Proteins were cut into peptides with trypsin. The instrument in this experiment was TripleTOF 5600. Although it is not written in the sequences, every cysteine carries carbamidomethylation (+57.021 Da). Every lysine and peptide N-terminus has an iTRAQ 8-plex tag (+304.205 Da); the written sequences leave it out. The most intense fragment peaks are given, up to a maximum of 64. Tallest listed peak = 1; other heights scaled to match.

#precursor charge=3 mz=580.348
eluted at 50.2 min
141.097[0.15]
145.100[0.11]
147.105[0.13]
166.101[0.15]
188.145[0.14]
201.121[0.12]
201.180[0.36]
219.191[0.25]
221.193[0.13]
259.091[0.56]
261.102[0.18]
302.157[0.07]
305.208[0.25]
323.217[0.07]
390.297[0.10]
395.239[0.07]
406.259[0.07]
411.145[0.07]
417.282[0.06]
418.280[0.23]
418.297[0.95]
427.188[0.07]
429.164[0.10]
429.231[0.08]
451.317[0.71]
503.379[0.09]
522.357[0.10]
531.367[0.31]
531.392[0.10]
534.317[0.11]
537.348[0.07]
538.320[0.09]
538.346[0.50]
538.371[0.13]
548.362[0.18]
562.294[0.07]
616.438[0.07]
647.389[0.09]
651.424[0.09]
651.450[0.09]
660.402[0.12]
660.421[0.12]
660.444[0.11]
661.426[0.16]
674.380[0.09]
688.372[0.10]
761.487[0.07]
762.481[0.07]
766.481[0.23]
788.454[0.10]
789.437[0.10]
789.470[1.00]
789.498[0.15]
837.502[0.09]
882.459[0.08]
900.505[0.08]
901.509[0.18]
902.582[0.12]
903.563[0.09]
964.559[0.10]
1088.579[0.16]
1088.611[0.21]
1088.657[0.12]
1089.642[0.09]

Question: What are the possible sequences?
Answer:
- LIEELADLSK: 99%

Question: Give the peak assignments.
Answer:
390.30 a1
418.30 b1
451.32 y1
503.38 a2
538.35 y2
651.42 y3
660.42 b3
789.47 b4
837.50 y5
1088.61 b7

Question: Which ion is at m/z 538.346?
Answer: What appears at m/z 538.346 is y2, namely the last 2 residues (SK), charge 1+.

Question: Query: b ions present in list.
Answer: b1, b3, b4 and b7.

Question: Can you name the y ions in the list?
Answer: y1, y2, y3 and y5.